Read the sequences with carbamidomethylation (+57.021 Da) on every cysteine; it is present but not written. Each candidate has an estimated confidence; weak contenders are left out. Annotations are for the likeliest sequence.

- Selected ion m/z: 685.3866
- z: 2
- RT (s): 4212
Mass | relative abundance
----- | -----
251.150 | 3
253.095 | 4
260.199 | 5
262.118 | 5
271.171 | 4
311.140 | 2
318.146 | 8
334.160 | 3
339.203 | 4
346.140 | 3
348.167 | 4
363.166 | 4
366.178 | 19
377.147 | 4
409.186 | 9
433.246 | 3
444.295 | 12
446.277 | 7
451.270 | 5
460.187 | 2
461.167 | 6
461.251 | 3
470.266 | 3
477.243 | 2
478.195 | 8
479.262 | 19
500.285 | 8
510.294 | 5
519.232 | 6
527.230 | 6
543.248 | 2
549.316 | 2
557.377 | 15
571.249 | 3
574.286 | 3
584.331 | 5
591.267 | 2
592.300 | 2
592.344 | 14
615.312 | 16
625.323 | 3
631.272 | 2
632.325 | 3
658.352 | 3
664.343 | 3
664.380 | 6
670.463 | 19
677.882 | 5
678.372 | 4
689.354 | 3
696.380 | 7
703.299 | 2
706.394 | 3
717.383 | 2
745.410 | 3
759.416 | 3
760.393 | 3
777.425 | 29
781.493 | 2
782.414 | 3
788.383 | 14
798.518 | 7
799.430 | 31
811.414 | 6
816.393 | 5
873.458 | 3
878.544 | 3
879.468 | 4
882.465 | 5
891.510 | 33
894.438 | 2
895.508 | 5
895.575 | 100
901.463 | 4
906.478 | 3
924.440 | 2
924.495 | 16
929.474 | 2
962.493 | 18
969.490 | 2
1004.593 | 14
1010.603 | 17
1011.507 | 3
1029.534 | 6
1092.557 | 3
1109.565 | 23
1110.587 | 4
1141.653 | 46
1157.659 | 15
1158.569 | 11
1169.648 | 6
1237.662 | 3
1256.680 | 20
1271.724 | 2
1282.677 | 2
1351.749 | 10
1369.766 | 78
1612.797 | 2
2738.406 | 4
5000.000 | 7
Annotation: 260.199 y2; 446.277 y3; 664.380 y5; 891.510 y7; 1004.593 y8; 1141.653 y9; 1256.680 y10; 366.178 b3; 479.262 b4; 592.344 b5; 706.394 b6; 777.425 b7; 924.495 b8; 348.167 b3-H2O; 461.251 b4-H2O; 759.416 b7-H2O; 760.393 b7-NH3; 906.478 b8-H2O; 1092.557 b9-H2O; 451.270 a4; 1369.766 prec; 519.232 internal NAFW
ID: IDHLLNAFWIK
Certainty: 0.99
Alternatives: none
Monoisotopic mass: 1368.7554 Da | Error: +2.4 ppm | Matched intensity: 38%

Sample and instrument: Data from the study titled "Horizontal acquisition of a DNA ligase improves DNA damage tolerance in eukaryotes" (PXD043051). The sample was prepared from Adineta vaga. Recorded for this sample: material: whole animal soluble protein extract. The proteins had been digested by trypsin. Data acquired on timsTOF Pro.